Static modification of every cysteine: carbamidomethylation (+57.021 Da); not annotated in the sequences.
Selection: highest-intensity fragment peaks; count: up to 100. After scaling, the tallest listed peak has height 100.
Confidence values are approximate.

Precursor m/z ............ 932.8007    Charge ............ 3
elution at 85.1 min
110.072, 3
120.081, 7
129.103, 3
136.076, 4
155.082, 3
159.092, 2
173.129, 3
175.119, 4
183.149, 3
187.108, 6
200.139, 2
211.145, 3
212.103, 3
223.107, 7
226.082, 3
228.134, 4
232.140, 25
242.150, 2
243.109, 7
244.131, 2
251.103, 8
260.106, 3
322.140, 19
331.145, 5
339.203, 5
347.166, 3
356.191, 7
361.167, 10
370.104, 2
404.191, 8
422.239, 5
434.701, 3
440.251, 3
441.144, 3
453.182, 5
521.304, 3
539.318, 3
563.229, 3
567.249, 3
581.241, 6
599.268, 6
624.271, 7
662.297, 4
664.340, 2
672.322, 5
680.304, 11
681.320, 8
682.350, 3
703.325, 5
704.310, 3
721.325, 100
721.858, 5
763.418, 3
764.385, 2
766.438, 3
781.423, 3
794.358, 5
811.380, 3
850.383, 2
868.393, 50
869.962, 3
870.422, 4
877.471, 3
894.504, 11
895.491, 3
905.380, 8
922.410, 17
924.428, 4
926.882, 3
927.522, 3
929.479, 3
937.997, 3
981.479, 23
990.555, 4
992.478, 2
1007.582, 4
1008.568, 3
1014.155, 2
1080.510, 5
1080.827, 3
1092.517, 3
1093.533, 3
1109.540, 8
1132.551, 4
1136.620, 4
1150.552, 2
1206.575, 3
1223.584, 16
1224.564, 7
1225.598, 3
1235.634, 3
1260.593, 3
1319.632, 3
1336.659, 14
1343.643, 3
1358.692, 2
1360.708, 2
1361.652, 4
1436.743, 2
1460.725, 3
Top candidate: SYAMQVNQPLQTVLNQLFPGYGN[+0.9840]GR, 99%
Theoretical neutral mass: 2795.3701 Da
Error: +3.6 ppm
Cleavages seen: 22 of 24
Protein: E3 ubiquitin-protein ligase UHRF1 (UHRF1, Q96T88)
Organism: Homo sapiens
Measured neutral mass: 2795.380 Da
Stretches of unproven order: S1-Y2, P9-L10
Ions assigned: 120.081 immonium F | 136.076 immonium Y | 155.082 int(PG) | 175.119 y1+ | 183.149 int(PL-CO) | 200.139 int(QV-CO) | 211.145 int(PL) | 223.107 a2+ | 228.134 int(QV) | 232.140 y2+ | 242.150 int(LQ) | 243.109 int(NQ) | 251.103 b2+ | 260.106 int(MQ) | 322.140 b3+ | 331.145 int(AMQ) | 339.203 int(QPL) | 347.166 y3+ | 356.191 int(LNQ) | 361.167 y7++ | 404.191 y4+ | 434.701 y8++ | 440.251 int(PLQT) | 453.182 b4+ | 539.318 int(PLQTV) | 563.229 b5-H2O+ | 567.249 y5+ | 581.241 b5+ | 624.271 y6+ | 662.297 b6-H2O+ | 680.304 b6+ | 704.310 y7-NH3+ | 721.325 y7+ | 794.358 b7+ | 868.393 y8+ | 905.380 b8-NH3+ | 922.410 b8+ | 929.479 y17-NH3++ | 937.997 y17++ | 981.479 y9+ | 1092.517 y10-NH3+ | 1109.540 y10+ | 1132.551 b10+ | 1206.575 y11-NH3+ | 1223.584 y11+ | 1260.593 b11+ | 1319.632 y12-NH3+ | 1336.659 y12+ | 1343.643 b12-H2O+ | 1361.652 b12+ | 1460.725 b13+

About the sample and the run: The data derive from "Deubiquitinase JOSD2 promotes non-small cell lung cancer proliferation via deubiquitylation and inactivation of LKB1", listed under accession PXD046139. Organism(s): Homo sapiens. Sample details: material: cell lysate affinity pull-down. Proteins were cut into peptides with trypsin. The fragmentation method was HCD, and the measurements were made on Q Exactive Plus.